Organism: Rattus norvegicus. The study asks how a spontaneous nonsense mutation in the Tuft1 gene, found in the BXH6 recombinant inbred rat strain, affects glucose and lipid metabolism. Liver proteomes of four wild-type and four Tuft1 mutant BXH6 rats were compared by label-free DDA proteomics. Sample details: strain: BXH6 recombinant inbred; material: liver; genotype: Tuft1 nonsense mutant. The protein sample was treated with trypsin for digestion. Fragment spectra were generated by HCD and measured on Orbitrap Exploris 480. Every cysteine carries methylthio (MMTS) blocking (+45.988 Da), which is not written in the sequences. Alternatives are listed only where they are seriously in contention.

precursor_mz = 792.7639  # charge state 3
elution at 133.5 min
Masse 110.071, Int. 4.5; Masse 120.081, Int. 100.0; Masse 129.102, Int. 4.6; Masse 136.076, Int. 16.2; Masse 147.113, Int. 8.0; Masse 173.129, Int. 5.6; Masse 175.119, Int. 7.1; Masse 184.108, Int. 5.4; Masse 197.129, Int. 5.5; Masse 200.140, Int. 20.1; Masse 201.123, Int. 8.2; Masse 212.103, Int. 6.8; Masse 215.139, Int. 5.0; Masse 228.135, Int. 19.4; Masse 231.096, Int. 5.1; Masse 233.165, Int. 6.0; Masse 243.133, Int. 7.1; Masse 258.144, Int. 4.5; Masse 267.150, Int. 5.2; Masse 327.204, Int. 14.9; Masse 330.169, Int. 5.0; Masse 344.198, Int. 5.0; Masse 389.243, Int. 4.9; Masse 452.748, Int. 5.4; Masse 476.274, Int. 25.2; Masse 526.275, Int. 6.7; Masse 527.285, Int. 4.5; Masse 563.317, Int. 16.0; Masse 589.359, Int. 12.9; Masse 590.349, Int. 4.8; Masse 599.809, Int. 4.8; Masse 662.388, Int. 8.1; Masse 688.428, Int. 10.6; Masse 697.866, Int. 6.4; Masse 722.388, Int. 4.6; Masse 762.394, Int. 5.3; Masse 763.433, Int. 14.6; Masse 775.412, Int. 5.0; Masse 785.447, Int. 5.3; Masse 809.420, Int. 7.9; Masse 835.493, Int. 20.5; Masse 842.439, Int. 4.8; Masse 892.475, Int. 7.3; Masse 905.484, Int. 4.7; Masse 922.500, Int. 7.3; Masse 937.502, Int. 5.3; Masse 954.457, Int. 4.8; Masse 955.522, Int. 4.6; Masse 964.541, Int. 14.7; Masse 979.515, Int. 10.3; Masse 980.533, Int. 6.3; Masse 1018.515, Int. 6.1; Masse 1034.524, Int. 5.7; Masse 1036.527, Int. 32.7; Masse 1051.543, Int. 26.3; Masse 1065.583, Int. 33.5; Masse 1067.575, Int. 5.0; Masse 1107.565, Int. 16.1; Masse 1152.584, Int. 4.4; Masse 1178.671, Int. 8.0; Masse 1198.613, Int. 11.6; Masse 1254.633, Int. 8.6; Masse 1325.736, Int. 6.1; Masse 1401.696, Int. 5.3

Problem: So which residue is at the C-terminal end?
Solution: Lysine (K).

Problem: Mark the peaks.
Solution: 147.113 (y1 +K), 389.243 (y3 +LE), 476.274 (y4 +S), 589.359 (y5 +I), 688.428 (y6 +V), 835.493 (y7 +F), 964.541 (y8 +E), 1065.583 (y9 +T), 1178.671 (y10 +L), 1325.736 (y11 +F), 212.103 (b2 +NP), 722.388 (b7), 809.420 (b8 +S), 922.500 (b9 +L), 1051.543 (b10 +E), 1198.613 (b11 +F), 129.102 (y1-H2O), 258.144 (y2-H2O), 905.484 (b9-NH3), 1034.524 (b10-NH3), 184.108 (a2), 173.129 (internal SL-CO), 197.129 (internal PV), 201.123 (internal SL), 215.139 (internal LT), 243.133 (internal LE), 330.169 (internal SLE), 120.081 (imm(F))

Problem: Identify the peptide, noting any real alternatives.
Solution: NPPVNSLSLEFLTEFVISLEK
Confidence: 99%

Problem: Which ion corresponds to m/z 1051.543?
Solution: That's b10 at m/z 1051.543, in other words the first 10 residues (NPPVNSLSLE), charge 1+.

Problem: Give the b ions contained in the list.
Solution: b2, b7, b8, b9, b10 and b11.

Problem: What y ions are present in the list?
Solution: y1, y3, y4, y5, y6, y7, y8, y9, y10 and y11.